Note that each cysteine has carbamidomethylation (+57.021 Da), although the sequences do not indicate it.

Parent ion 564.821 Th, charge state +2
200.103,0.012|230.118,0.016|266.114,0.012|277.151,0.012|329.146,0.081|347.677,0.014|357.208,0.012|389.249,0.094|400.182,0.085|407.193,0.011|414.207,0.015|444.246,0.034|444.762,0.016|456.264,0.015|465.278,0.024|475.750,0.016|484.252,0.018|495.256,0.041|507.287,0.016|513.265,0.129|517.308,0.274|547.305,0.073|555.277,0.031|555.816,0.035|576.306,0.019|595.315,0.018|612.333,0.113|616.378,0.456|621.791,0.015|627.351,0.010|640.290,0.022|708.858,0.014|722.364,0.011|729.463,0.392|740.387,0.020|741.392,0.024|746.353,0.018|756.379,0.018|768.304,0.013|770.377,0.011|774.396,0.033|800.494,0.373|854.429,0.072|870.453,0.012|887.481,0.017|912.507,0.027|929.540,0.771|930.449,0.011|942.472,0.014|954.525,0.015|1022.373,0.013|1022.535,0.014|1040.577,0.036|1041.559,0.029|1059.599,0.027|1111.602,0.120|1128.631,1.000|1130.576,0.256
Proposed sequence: AQEAIK(+72.02)LQR
Est. probability: 40%
Other contenders: AQAEIK(+72.02)LQR (prob. 20%)
Precursor neutral mass: 1127.627 Da
Identified fragments (top candidate):
m/z 616.378: y_4
m/z 729.463: y_5
m/z 800.494: y_6
m/z 929.540: y_7
m/z 465.278: y_7(2+)
m/z 200.103: b_2
m/z 329.146: b_3
m/z 400.182: b_4
m/z 513.265: b_5
m/z 954.525: b_8
m/z 912.507: y_7-NH3
m/z 456.264: y_7-H2O(2+)
m/z 1040.577: y_8-NH3
m/z 495.256: b_5-H2O
m/z 555.816: p-H2O(2+)
m/z 1128.631: p

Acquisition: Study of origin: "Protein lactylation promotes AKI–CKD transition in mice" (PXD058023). The material is from Mus musculus. Experimental condition: material: kidney. Cleavage enzyme: trypsin. The instrument in this experiment was timsTOF Pro. Fragment peaks have been charge-reduced to 1+ wherever their charge could be determined.